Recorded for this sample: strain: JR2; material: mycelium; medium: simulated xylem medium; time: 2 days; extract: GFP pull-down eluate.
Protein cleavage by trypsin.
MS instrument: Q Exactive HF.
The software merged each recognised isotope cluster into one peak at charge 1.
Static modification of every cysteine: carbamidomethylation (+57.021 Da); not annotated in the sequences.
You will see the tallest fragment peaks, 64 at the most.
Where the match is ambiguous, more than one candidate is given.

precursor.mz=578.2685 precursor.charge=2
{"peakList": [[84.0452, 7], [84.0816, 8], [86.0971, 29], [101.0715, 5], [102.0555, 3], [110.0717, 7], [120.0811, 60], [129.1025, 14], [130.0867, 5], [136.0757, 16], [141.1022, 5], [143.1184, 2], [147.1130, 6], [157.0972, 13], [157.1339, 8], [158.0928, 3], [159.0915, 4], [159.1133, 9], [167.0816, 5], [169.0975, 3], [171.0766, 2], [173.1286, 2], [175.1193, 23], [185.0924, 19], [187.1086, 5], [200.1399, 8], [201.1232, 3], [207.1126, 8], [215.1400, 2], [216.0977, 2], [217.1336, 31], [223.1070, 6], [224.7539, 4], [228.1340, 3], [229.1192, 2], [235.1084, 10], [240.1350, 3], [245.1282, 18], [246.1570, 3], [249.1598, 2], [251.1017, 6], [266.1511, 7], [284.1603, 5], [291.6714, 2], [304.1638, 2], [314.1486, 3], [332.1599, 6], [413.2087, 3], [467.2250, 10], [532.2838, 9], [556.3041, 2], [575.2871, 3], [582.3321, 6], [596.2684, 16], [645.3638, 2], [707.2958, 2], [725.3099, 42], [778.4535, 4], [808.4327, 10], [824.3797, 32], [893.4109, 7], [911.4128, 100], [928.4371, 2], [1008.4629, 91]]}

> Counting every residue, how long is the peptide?
Residue count: 9.

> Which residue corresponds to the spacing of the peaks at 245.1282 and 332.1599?
Subtraction gives 87.0317, which matches the residue mass of serine (S) (87.0320).

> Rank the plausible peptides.
FPSVEEYER (confidence 99%)

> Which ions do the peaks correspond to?
175.1193 -> y1 | 304.1638 -> y2 | 467.2250 -> y3 | 596.2684 -> y4 | 725.3099 -> y5 | 824.3797 -> y6 | 911.4128 -> y7 | 1008.4629 -> y8 | 245.1282 -> b2 | 332.1599 -> b3 | 158.0928 -> y1-NH3 | 707.2958 -> y5-H2O | 314.1486 -> b3-H2O | 217.1336 -> a2 | 157.0972 -> int(PS-CO) | 159.1133 -> int(SV-CO) | 167.0816 -> int(PS-H2O) | 169.0975 -> int(SV-H2O) | 185.0924 -> int(PS) | 187.1086 -> int(SV) | 201.1232 -> int(VE-CO) | 229.1192 -> int(VE) | 266.1511 -> int(PSV-H2O) | 284.1603 -> int(PSV) | 84.0452 -> imm(E-H2O) | 102.0555 -> imm(E) | 120.0811 -> imm(F) | 136.0757 -> imm(Y)

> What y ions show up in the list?
y1, y2, y3, y4, y5, y6, y7 and y8.

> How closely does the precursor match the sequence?
The calculated m/z equals 578.2695; accordingly, the error equals -1.7 ppm.

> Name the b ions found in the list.
b2 and b3.

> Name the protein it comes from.
Pyrimidine-specific carbamoyl phosphate synthase-aspartate carbamoyl transferase (BJF96_g2383, A0AA44WM57), residues 2158 to 2166; the same sequence is also encoded elsewhere (other genes: 1).